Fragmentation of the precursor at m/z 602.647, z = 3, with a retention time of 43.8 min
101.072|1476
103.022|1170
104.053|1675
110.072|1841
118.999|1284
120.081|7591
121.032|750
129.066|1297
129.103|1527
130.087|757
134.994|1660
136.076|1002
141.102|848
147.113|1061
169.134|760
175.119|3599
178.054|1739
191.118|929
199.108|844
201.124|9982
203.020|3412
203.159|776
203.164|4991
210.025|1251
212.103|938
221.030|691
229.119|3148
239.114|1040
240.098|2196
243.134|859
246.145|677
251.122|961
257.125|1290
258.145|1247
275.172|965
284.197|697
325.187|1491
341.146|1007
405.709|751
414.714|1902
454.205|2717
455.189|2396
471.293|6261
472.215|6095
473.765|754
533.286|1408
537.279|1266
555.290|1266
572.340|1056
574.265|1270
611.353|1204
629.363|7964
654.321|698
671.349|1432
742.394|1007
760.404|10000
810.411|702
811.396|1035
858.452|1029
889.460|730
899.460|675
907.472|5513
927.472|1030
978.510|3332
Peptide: (ac)-GDEKDIKAFMGTPVQK 98%
Mods: acetylation on the N-terminus
Protein match: Proliferation marker protein Ki-67 (MKI67, P46013)
Location: 1182-1197
Species: Homo sapiens
Order not shown by the fragments: G1-K7, P13-V14
Annotated peaks: 101.072 = immonium Q, 104.053 = immonium M, 120.081 = immonium F, 129.103 = y1-18, 130.087 = y1-17, 147.113 = y1, 199.108 = TP internal, 201.124 = DI-28 internal, 229.119 = DI internal, 258.145 = y2-17, 275.172 = y2, 325.187 = PVQ internal, 405.709 = b7-18(2+), 414.714 = b7(2+), 471.293 = y4, 572.340 = y5, 611.353 = y6-18, 629.363 = y6, 742.394 = y7-18, 760.404 = y7, 889.460 = y8-18, 907.472 = y8, 978.510 = y9

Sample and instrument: Sample origin: Homo sapiens. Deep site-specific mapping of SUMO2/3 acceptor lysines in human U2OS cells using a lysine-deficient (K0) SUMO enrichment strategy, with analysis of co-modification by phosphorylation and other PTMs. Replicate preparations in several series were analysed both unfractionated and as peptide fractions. The sample: strain: U2OS; material: cells; method: Q Exactive HF. How were the ions fragmented? By HCD.